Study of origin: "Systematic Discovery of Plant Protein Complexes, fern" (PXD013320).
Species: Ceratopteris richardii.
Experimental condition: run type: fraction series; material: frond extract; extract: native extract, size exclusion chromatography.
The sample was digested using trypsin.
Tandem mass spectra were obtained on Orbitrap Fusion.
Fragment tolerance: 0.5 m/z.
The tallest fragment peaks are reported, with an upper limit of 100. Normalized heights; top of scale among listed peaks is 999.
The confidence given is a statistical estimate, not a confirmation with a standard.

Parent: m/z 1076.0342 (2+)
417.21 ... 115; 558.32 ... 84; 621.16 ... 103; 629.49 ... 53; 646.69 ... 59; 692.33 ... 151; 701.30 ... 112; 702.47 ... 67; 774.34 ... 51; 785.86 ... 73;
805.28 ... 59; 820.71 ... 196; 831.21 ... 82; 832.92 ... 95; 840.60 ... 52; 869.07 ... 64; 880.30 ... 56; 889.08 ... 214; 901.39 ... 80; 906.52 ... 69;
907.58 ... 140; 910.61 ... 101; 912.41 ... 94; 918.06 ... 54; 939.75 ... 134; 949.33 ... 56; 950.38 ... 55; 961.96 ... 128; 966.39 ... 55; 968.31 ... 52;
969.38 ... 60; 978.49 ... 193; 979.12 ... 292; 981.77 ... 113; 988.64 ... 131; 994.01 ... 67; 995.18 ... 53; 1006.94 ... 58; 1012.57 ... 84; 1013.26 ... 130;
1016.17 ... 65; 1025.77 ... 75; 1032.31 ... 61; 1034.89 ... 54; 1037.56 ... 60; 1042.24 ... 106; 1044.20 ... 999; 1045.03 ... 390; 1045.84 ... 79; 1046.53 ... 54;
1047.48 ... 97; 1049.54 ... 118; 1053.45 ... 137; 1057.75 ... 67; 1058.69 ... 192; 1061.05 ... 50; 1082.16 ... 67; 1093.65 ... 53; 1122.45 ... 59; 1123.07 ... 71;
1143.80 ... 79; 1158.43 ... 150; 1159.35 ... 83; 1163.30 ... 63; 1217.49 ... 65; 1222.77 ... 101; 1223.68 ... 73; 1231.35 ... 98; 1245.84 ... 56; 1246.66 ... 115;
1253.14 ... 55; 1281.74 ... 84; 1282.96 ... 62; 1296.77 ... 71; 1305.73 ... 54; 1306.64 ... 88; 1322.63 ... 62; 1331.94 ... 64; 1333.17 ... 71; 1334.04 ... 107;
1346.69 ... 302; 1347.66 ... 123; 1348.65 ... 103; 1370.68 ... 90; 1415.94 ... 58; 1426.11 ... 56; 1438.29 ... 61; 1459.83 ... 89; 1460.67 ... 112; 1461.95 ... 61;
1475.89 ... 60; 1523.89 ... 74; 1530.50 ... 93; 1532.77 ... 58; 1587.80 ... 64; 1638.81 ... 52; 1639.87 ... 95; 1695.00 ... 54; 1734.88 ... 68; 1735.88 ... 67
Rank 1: [+42.0106]-M[+15.9949]NIFGAITSGLSSIGNVM[+15.9949]HK
Posterior probability: 0.99
Chemical formula: C92H151N25O30S2; Mass error: +1.8 ppm; Backbone bonds with an ion: 10 of 19; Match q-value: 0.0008; Source protein: Oxysterol-binding protein (KP509_37G055300, A0A8T2Q811); Taxon: Ceratopteris richardii; Precursor neutral mass: 2150.054 Da; Stretches of unproven order: N2-I3, S9-L11, S13-I14, G15-K20
Fragment matches: 417.21 b3+, 621.16 b5+, 692.33 b6+, 701.30 y6+, 702.47 y6+ iso1, 805.28 b7+, 901.39 y8+, 906.52 b8+, 981.77 y19++, 988.64 y9+, 1346.69 y13+, 1347.66 y13+ iso1, 1459.83 y14+, 1587.80 y16+, 1734.88 y17+, 1735.88 y17+ iso1